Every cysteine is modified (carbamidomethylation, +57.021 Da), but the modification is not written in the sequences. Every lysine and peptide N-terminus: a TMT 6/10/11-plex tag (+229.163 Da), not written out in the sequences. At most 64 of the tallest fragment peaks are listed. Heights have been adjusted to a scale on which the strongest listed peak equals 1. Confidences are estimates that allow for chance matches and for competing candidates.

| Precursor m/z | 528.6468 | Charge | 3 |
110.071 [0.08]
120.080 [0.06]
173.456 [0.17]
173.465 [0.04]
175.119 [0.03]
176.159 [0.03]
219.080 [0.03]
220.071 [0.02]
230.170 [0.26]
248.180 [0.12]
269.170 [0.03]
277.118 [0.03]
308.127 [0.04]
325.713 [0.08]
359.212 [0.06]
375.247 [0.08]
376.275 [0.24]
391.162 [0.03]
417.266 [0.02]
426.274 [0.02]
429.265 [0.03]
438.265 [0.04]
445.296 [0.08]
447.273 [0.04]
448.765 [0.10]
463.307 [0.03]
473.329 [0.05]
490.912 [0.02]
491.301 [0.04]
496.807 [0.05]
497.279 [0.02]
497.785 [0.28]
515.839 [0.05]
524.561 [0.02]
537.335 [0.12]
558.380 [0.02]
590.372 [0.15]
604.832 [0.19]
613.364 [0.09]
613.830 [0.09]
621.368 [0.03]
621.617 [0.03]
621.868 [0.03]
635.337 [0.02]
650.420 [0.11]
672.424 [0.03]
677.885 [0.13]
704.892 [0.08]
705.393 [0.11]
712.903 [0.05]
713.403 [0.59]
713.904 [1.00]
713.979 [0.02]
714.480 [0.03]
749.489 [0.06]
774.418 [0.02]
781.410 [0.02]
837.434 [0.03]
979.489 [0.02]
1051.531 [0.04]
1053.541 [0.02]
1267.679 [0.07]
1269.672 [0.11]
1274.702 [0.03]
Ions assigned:
whole tag	230.17
b1	359.21
y1	376.28
y2	491.30
b4^2	497.79
y3	590.37
b6^2	604.83
y6^2	613.36
y4	705.39
Assignment: EYKDVDK
Estimated probability: 0.95
Modifications: only the fixed ones | Theoretical neutral mass: 1582.9175 Da | Precursor error: +0.7 ppm | Share of listed intensity explained: 25% | Backbone bonds with an ion: 5 of 6 | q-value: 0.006 | Protein: Adenylyl cyclase-associated protein 1 (CAP1, Q01518) | Position in protein: 171-177 | Species: Homo sapiens | Order not shown by the fragments: Y2-K3

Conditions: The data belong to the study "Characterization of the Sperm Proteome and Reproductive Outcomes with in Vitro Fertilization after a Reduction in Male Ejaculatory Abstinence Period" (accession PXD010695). The sample analysed here came from Homo sapiens. Experimental condition: material: sperm from semen; clinical group: normal. For digestion, trypsin was used. The measurements used Orbitrap Fusion as the mass spectrometer and HCD for fragmentation.